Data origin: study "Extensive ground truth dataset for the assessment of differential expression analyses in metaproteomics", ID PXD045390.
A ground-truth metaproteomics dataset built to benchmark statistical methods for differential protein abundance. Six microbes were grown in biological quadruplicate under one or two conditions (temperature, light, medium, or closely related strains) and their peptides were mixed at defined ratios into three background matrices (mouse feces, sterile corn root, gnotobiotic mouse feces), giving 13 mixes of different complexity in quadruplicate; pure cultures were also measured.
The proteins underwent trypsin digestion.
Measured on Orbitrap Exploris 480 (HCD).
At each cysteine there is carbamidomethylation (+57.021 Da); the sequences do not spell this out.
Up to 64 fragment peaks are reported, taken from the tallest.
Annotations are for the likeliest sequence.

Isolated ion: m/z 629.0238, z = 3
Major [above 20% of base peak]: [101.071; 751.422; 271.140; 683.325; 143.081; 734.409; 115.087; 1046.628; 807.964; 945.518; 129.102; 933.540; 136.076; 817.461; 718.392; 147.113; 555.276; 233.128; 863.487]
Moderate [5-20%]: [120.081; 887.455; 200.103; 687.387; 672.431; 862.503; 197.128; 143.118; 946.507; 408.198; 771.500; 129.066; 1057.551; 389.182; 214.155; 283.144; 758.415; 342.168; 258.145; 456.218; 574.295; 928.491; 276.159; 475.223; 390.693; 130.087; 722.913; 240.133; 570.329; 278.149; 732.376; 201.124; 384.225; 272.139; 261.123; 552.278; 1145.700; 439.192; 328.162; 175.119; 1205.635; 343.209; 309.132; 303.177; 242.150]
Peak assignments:
y(1) +K: 147.113
y(2) +E: 276.159
y(6): 734.409
y(7) +K: 862.503
y(8) +A: 933.540
y(9) +L: 1046.628
y(10) +V: 1145.700
y(12)++ +NN: 687.387
y(13)++ +A: 722.913
y(14)++ +G: 751.422
y(15)++ +L: 807.964
b(2) +AA: 143.081
b(3) +Q: 271.140
b(4) +L: 384.225
y(1)-H2O: 129.102
y(1)-NH3: 130.087
y(2)-H2O: 258.145
y(16)-NH3++: 863.487
a(2): 115.087
internal-GA: 129.066
internal-AQ: 200.103
internal-QL-CO: 214.155
internal-QL: 242.150
internal-NNV: 328.162
immonium Q: 101.071
immonium F: 120.081
Possible peptides:
* AAQLGANNVLAKPFTIEK (confidence 99%)
Calculated monoisotopic mass: 1884.0469 Da
Error: +1.4 ppm
Bond coverage: 12 of 17
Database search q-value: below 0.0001
Likely interfering peptide: GHNVFQPYQVNAALMAK [z=3] - b(3) 309.132, b(4) 408.198, b(6) 683.325, y(7) 718.392, y(8) 817.461, y(9) 945.518, y(11) 1205.635